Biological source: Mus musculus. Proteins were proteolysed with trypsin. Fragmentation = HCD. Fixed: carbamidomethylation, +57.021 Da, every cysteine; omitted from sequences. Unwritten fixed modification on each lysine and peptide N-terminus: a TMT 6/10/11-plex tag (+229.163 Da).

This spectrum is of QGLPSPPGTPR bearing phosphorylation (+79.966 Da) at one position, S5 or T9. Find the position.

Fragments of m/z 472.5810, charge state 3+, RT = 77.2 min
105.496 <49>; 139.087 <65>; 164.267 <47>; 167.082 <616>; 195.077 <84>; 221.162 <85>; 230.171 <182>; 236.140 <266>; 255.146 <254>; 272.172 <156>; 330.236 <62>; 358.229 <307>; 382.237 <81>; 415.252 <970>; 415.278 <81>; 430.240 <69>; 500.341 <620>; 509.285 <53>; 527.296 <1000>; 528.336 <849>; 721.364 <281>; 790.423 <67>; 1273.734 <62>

Agreement with y4 at 430.240 and y5 at 527.296 is found for S5 but not for T9. Site = S5; peptide = QGLPS[Phospho]PPGTPR.

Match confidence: 99%
What each peak is: 230.171 is cleaved tag, 255.146 is y2-NH3, 272.172 is y2, 330.236 is a1, 358.229 is b1, 415.252 is b2, 430.240 is y4, 500.341 is a3, 509.285 is y5-H2O, 527.296 is y5, 528.336 is b3, 790.423 is y8-H3PO4